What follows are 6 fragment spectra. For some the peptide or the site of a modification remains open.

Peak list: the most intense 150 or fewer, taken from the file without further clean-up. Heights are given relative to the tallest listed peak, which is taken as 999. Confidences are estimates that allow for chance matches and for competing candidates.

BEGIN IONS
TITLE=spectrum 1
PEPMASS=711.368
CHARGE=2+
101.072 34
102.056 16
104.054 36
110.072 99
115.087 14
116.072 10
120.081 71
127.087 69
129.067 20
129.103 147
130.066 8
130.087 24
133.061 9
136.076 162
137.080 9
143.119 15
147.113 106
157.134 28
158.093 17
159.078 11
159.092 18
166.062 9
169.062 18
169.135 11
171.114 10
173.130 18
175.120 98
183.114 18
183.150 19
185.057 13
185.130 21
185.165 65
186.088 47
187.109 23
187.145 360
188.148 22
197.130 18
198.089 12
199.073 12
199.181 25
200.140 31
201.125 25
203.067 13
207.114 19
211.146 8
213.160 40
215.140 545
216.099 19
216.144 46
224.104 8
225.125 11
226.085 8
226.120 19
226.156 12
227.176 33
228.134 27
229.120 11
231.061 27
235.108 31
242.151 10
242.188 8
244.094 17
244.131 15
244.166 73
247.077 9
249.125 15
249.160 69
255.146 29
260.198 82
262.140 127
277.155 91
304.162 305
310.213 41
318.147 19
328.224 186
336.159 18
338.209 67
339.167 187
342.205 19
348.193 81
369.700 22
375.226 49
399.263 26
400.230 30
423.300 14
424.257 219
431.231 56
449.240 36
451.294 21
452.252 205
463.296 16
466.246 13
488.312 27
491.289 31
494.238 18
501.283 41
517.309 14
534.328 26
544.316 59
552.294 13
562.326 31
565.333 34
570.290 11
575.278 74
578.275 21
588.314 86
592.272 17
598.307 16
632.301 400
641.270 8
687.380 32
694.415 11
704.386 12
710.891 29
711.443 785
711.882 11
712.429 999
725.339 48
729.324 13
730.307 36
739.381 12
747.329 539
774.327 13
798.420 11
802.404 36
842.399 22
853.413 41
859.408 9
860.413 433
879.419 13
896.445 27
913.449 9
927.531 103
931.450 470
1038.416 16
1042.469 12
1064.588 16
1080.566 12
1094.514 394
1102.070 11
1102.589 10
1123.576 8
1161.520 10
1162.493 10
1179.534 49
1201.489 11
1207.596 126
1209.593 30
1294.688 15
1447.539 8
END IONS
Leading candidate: TLLYAIN[Deamidated]GGVDER (very high)
Molecular formula: C62H100N16O22
Cleavages seen: 9 of 12
Marked peaks: 175.120 y1; 304.162 y2; 575.278 y5; 632.301 y6; 747.329 y7; 860.413 y8; 931.450 y9; 1094.514 y10; 1207.596 y11; 215.140 b2; 328.224 b3; 491.289 b4; 562.326 b5; 158.093 y1-NH3; 729.324 y7-H2O; 730.307 y7-NH3; 842.399 y8-H2O; 197.130 b2-H2O; 310.213 b3-H2O; 544.316 b5-H2O; 187.145 a2; 534.328 a5; 157.134 AI-CO internal; 185.130 AI internal; 199.181 LL-CO internal; 201.125 IN[Deamidated]-CO internal; 207.114 YA-CO internal; 227.176 LL internal; 229.120 IN[Deamidated] internal; 235.108 YA internal; 249.160 LY-CO internal; 277.155 LY internal; 348.193 LYA internal; 102.056 imm(E); 136.076 imm(Y); 137.080 imm(Y) 13C; 188.148 a2 13C; 216.144 b2 13C

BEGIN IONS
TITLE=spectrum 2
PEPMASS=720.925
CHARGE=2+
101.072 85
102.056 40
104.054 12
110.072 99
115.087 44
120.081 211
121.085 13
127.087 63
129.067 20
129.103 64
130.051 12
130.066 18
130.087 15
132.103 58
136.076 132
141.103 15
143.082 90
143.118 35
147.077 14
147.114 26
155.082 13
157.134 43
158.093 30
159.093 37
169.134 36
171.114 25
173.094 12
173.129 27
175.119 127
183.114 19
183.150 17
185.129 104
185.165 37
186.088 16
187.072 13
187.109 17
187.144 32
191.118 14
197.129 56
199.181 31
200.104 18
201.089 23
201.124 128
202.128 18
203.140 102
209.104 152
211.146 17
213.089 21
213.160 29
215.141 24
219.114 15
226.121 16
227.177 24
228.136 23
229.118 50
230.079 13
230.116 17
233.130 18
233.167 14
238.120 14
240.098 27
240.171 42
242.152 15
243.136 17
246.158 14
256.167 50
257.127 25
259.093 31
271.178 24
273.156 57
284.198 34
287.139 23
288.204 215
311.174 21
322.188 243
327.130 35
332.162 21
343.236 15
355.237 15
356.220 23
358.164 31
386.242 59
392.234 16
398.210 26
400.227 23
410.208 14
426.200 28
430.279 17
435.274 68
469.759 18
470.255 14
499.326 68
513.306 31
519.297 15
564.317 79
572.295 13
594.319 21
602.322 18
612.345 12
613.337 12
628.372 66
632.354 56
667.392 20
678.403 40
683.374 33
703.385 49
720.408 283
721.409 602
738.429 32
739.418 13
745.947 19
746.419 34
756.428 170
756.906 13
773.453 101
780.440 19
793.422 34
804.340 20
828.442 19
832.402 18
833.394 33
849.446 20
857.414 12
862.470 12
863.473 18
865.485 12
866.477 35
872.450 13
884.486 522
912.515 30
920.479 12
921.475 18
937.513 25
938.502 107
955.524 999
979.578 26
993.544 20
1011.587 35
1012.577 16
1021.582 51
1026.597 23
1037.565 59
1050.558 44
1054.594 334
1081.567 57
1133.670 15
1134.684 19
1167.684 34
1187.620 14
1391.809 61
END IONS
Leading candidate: [Carbamyl]-TKLIEQQAVIAAL (low) / TK[Carbamyl]LIEQQAVIAAL (very low)
The fragments leave the site open.
Marked peaks for the leading candidate: 132.103 y1; 203.140 y2; 273.156 b2; 386.242 b3; 499.326 b4; 628.372 b5; 756.428 b6; 884.486 b7; 955.524 b8; 1054.594 b9; 1167.684 b10; 185.129 y2-H2O; 256.167 y3-H2O; 866.477 b7-H2O; 937.513 b8-H2O; 938.502 b8-NH3; 1037.565 b9-NH3; 1026.597 a9; 115.087 AA-CO internal; 143.082 AA internal; 143.118 AV-CO internal; 171.114 AV internal; 185.165 VI-CO internal; 199.181 LI-CO internal; 200.104 QA internal; 213.160 VI internal; 215.141 IE-CO internal; 227.177 LI internal; 243.136 IE internal; 257.127 QQ internal; 284.198 AVI internal; 355.237 AVIA internal; 356.220 LIE internal; 101.072 imm(Q); 102.056 imm(E)

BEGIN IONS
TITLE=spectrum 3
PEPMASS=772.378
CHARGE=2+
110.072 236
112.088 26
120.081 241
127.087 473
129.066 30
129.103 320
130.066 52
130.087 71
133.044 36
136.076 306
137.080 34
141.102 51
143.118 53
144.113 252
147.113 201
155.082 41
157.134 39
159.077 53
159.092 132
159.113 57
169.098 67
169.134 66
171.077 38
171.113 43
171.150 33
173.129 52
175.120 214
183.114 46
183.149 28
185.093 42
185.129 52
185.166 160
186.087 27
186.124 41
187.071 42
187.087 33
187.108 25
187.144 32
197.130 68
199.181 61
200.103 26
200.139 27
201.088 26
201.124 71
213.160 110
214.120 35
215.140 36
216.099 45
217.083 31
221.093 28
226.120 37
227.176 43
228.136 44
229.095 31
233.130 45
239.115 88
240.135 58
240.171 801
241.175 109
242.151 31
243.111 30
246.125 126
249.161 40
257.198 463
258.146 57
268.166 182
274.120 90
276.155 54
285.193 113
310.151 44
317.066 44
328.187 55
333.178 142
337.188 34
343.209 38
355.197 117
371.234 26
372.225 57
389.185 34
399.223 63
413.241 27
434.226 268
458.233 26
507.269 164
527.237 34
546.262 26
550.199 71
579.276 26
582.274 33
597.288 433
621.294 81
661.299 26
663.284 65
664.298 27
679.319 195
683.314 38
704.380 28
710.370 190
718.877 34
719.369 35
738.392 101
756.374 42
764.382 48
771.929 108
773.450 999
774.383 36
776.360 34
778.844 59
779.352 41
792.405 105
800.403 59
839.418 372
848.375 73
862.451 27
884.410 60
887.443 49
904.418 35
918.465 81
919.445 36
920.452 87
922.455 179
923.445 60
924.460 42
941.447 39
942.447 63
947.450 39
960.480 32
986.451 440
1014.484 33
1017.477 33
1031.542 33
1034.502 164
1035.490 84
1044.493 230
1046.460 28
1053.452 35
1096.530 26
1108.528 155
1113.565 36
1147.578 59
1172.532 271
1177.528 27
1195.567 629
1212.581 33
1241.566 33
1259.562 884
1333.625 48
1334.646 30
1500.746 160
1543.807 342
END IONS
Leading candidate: K[Carbamyl]ISWM[Oxidation]EIYTGEK (high)
Molecular formula: C69H106N16O22S
Cleavages seen: 10 of 11
Marked peaks: 147.113 y1; 276.155 y2; 333.178 y3; 434.226 y4; 597.288 y5; 710.370 y6; 839.418 y7; 986.451 y8; 1172.532 y9; 1259.562 y10; 285.193 b2; 372.225 b3; 129.103 y1-H2O; 130.087 y1-NH3; 258.146 y2-H2O; 579.276 y5-H2O; 922.455 y8-CH4SO; 1108.528 y9-CH4SO; 1195.567 y10-CH4SO; 268.166 b2-NH3; 355.197 b3-NH3; 1147.578 b9-CH4SO; 144.113 a1; 257.198 a2; 550.199 SWM[Oxidation]E internal; 136.076 imm(Y); 159.092 imm(W); 137.080 imm(Y) 13C

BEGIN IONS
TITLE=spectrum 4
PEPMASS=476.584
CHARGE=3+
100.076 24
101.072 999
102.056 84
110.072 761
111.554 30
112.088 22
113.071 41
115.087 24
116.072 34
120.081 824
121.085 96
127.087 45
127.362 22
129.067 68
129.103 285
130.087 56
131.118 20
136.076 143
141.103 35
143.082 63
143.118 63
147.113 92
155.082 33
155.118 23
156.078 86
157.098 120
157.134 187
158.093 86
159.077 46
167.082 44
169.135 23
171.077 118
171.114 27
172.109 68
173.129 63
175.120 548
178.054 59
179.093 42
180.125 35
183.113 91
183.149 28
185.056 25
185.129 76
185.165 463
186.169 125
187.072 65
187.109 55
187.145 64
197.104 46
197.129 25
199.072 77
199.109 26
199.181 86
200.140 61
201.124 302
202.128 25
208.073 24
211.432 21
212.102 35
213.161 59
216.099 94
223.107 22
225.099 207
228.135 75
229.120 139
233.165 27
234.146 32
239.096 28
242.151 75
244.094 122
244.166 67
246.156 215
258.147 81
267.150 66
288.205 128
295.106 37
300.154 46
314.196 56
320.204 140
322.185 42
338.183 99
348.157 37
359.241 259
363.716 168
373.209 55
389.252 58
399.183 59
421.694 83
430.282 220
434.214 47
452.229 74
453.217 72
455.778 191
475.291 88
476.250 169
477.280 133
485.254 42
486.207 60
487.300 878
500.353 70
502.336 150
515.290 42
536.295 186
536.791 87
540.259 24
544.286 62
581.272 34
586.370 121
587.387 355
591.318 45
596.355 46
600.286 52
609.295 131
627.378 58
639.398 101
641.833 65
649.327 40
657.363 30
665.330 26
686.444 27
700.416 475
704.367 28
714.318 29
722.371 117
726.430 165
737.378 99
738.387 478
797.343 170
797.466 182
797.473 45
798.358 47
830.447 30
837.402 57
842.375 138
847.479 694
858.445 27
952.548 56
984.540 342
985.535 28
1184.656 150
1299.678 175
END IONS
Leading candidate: [Carbamidomethyl]-ADLSHFNVGAIAR (moderate) / AD[Carbamidomethyl]LSHFNVGAIAR (very low)
The fragments leave the site open.
Marked peaks for the leading candidate: 175.120 y1; 246.156 y2; 359.241 y3; 180.125 y3(2+); 430.282 y4; 487.300 y5; 586.370 y6; 700.416 y7; 847.479 y8; 984.540 y9; 536.295 y10(2+); 1184.656 y11; 1299.678 y12; 129.067 b1; 244.094 b2; 581.272 b5; 842.375 b7; 421.694 b7(2+); 158.093 y1-NH3; 830.447 y8-NH3; 641.833 y12-NH3(2+); 101.072 a1; 216.099 a2; 129.103 VG-CO internal; 157.098 VG internal; 157.134 AI-CO internal; 173.129 LS-CO internal; 183.113 LS-H2O internal; 185.129 AI internal; 197.104 SH-CO internal; 201.124 LS internal; 225.099 SH internal; 228.135 VGA internal; 229.120 DL internal; 242.151 GAI internal; 338.183 LSH internal; 485.254 LSHF internal; 110.072 imm(H); 112.088 imm(R-NH3); 120.081 imm(F); 121.085 imm(F) 13C; 202.128 LS internal 13C; 985.535 y9 13C

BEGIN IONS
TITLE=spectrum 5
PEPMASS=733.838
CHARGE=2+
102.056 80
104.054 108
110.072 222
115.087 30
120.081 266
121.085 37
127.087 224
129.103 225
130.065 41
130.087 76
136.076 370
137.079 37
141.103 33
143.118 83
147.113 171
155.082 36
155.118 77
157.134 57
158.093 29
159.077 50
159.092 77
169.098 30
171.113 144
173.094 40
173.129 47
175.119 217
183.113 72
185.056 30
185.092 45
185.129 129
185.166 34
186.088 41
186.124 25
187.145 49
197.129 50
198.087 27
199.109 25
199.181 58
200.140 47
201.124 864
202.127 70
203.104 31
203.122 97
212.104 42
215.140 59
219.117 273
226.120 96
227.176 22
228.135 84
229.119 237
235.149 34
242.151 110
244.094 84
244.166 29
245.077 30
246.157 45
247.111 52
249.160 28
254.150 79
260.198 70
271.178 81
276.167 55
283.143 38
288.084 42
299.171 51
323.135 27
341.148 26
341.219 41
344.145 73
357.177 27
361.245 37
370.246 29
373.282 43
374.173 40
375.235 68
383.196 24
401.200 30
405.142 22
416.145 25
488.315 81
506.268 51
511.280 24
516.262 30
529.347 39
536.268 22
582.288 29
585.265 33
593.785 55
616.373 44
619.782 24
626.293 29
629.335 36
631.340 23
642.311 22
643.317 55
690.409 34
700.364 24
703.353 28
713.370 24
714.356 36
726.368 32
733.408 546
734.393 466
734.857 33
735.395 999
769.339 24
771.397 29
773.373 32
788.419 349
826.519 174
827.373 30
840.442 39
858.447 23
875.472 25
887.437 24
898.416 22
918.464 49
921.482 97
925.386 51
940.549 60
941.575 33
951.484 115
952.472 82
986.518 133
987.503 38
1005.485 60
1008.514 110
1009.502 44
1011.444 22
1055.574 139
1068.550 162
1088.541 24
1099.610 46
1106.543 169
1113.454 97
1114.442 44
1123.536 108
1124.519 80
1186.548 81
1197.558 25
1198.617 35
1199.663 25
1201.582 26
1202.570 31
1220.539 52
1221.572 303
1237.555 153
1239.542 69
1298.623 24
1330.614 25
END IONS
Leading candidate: DLDN[Deamidated]GYGDQDILK (high)
Molecular formula: C62H95N15O26
Cleavages seen: 10 of 12
Marked peaks: 147.113 y1; 260.198 y2; 373.282 y3; 488.315 y4; 616.373 y5; 788.419 y7; 951.484 y8; 1008.514 y9; 1123.536 y10; 619.782 y11(2+); 229.119 b2; 344.145 b3; 129.103 y1-H2O; 130.087 y1-NH3; 771.397 y7-NH3; 1220.539 y11-H2O; 201.124 a2; 288.084 DN[Deamidated]G internal; 357.177 QDI internal; 416.145 GDQD internal; 136.076 imm(Y); 137.079 imm(Y) 13C; 202.127 a2 13C

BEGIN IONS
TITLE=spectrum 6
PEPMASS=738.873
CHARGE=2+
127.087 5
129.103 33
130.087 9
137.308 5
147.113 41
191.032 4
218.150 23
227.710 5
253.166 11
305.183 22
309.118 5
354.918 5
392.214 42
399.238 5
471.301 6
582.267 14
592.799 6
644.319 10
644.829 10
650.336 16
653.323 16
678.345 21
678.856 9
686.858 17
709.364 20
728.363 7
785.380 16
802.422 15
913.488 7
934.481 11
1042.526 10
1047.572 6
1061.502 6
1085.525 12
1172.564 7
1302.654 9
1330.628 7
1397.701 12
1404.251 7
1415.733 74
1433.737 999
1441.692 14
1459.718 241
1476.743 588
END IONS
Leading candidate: LREGNSAGK[Carbamyl]ESSAK (low)
Marked peaks: 147.113 y1; 218.150 y2; 305.183 y3; 392.214 y4; 399.238 b3; 728.363 b7; 785.380 b8; 1085.525 b10; 1172.564 b11; 1330.628 b13; 129.103 y1-H2O; 130.087 y1-NH3; 1061.502 y11-NH3; 253.166 b2-NH3; 1476.743 parent

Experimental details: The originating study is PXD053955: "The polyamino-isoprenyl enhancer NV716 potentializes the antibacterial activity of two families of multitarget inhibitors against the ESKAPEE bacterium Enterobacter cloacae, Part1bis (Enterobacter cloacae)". Derived from Enterobacter cloacae. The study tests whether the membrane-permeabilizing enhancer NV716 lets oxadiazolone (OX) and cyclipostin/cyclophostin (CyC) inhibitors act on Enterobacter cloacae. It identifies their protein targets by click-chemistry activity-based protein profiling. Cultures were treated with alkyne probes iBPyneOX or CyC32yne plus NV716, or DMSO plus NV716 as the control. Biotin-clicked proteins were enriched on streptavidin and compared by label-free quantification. Digestion was done with trypsin. MS/MS acquired on Q Exactive Plus. Processing: isotope clusters collapsed and converted to charge 1; other peaks left as measured.